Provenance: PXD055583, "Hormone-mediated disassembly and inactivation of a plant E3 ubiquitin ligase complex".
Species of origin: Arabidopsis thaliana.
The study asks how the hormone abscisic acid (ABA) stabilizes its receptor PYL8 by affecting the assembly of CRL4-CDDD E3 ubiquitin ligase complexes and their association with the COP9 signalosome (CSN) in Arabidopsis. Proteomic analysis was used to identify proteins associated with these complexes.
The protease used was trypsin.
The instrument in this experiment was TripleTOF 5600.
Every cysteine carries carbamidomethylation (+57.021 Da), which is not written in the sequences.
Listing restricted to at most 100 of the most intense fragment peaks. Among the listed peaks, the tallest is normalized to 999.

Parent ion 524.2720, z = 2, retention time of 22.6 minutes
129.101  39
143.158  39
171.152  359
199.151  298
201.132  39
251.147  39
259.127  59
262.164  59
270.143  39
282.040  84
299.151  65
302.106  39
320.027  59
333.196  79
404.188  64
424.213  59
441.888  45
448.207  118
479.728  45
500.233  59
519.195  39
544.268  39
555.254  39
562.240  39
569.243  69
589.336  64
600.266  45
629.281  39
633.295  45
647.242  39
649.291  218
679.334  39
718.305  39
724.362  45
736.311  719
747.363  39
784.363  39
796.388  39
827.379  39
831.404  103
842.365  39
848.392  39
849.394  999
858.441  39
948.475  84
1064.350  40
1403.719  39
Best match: VVLSSNDEGK
Confidence: 99%
Mods: none
Formula: C43H74N12O18
Mass error: +4.8 ppm
Share of listed intensity explained: 55%
Bonds covered: 6 of 9
Observed mass: 1046.529 Da
Order not fixed by the main ion series: D7-K10
Fragment annotation: {"a2": 171.152, "y4": 448.207, "y5": 562.240, "y6": 649.291, "y7-18": 718.305, "y7": 736.311, "b8-17": 827.379, "y8": 849.394, "y9": 948.475}